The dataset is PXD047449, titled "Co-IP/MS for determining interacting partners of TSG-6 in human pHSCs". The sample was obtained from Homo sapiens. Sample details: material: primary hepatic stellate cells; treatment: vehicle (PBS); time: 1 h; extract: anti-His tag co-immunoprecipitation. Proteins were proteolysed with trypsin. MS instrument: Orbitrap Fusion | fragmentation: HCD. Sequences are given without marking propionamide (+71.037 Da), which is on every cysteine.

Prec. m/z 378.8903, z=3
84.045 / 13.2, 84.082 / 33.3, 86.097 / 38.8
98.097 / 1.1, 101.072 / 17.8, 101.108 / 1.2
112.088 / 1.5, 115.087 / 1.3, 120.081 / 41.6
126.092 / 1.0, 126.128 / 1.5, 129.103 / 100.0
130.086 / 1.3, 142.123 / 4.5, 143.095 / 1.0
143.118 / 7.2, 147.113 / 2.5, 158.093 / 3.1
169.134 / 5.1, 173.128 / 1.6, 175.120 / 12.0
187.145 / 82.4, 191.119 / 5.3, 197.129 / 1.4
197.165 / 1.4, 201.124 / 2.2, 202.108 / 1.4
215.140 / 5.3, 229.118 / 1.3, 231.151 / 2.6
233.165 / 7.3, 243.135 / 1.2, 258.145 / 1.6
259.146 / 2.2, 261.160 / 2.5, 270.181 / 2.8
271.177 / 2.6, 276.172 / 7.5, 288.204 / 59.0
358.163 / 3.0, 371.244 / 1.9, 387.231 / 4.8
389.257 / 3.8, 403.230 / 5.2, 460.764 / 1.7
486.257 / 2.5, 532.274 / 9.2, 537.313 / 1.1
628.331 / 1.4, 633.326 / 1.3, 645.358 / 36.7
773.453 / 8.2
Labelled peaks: 175.120 y(1) +R; 288.204 y(2) +L; 403.230 y(3) +D; 532.274 y(4) +E; 645.358 y(5) +L; 773.453 y(6) +K; 387.231 y(6) 2+; 460.764 y(7) 2+ +F; 215.140 b(2) +TL; 158.093 y(1)-NH3; 271.177 y(2)-NH3; 628.331 y(5)-NH3; 197.129 b(2)-H2O; 187.145 a(2); 201.124 internal-DL-CO; 229.118 internal-DL; 233.165 internal-LF-CO; 243.135 internal-LE; 261.160 internal-LF; 276.172 internal-FK; 358.163 internal-LED; 389.257 internal-LFK; 486.257 internal-KLED; 84.045 Imm-E-H2O; 84.082 Imm-K-NH3; 86.097 Imm-L/I; 101.108 Imm-K; 112.088 Imm-R-NH3; 120.081 Imm-F
Assignment: TLFKLEDLR (confident, 99%)
Modified residues: none
Chemical formula: C52H87N13O15
Calculated mass: 1133.6445 Da
Precursor error: +4.1 ppm
Bonds covered: 7 of 8
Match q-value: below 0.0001
Protein: Unconventional myosin-Ib (MYO1B, O43795)
Order not shown by the fragments: T1-L2